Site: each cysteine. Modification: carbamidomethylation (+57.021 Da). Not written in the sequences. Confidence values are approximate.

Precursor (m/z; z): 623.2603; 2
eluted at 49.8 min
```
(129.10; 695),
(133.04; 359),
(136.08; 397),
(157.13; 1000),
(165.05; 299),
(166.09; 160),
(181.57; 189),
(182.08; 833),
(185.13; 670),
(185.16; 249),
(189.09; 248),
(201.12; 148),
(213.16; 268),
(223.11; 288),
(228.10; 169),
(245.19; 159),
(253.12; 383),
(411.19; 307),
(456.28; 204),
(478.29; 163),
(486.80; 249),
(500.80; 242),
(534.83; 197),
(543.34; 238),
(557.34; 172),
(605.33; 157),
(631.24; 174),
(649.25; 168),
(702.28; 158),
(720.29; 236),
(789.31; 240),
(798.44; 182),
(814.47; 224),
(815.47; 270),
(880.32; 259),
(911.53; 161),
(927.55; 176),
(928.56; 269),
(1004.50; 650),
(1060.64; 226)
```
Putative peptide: LM(ox)GDESACIAY (secure, 99%)
Theoretical neutral mass: 1244.5053 Da | Error: +0.6 ppm | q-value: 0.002 | Termini: one end was not made by the enzyme | Residues the ladder does not order: L1-S6
Ions assigned:
```
(129.10; 695) unassigned,
(133.04; 359) imm C(cam),
(136.08; 397) imm Y,
(157.13; 1000) unassigned,
(165.05; 299) unassigned,
(166.09; 160) unassigned,
(181.57; 189) unassigned,
(182.08; 833) y1,
(185.13; 670) unassigned,
(185.16; 249) unassigned,
(189.09; 248) unassigned,
(201.12; 148) unassigned,
(213.16; 268) unassigned,
(223.11; 288) unassigned,
(228.10; 169) unassigned,
(245.19; 159) unassigned,
(253.12; 383) y2,
(411.19; 307) unassigned,
(456.28; 204) unassigned,
(478.29; 163) unassigned,
(486.80; 249) unassigned,
(500.80; 242) unassigned,
(534.83; 197) unassigned,
(543.34; 238) unassigned,
(557.34; 172) unassigned,
(605.33; 157) unassigned,
(631.24; 174) b6-H2O,
(649.25; 168) b6,
(702.28; 158) b7-H2O,
(720.29; 236) b7,
(789.31; 240) unassigned,
(798.44; 182) unassigned,
(814.47; 224) unassigned,
(815.47; 270) unassigned,
(880.32; 259) b8,
(911.53; 161) unassigned,
(927.55; 176) unassigned,
(928.56; 269) unassigned,
(1004.50; 650) unassigned,
(1060.64; 226) unassigned
```

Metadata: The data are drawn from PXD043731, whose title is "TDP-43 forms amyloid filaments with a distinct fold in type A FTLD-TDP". Sample species: Homo sapiens. Enzymatic digestion was performed using chymotrypsin. The measurements used Orbitrap Eclipse as the mass spectrometer and HCD for fragmentation.